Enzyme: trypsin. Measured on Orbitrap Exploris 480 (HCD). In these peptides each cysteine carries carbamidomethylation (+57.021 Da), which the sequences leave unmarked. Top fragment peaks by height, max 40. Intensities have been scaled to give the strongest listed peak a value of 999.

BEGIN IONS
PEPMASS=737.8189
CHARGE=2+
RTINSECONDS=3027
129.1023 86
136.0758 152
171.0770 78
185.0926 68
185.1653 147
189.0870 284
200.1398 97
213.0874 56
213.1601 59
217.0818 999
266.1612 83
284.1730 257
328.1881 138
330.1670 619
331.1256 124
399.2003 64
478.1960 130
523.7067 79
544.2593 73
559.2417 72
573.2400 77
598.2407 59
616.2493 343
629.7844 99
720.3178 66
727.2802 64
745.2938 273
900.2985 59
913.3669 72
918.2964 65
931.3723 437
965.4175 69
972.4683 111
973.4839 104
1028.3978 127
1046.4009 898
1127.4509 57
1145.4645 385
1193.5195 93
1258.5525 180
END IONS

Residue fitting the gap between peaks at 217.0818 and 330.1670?
The separation is 113.0852, consistent with leucine or isoleucine (L/I) at residue mass 113.0841.

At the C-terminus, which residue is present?
Lysine, written K.

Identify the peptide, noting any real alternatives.
#1 SELVDWEGCDHK: 99%

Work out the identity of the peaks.
y2 = 284.1730, y3 = 399.2003, y5 = 616.2493, y6 = 745.2938, y7 = 931.3723, y8 = 1046.4009, y8++ = 523.7067, y9 = 1145.4645, y9++ = 573.2400, y10 = 1258.5525, y10++ = 629.7844, b2 = 217.0818, b3 = 330.1670, b5 = 544.2593, y1-H2O = 129.1023, y2-H2O = 266.1612, y5-H2O = 598.2407, y6-H2O = 727.2802, y7-H2O = 913.3669, y8-H2O = 1028.3978, y9-H2O = 1127.4509, a2 = 189.0870, internal LV-CO = 185.1653, internal LV = 213.1601, internal LVD = 328.1881

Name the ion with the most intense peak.
The signal at m/z 217.0818 is annotated b2: the first 2 residues (SE), charge 1+.

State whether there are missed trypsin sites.
No, none.

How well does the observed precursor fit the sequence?
m/z calculated: 737.8170. Resulting error: +2.6 ppm.

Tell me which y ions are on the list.
y2, y3, y5, y6, y7, y8, y9 and y10.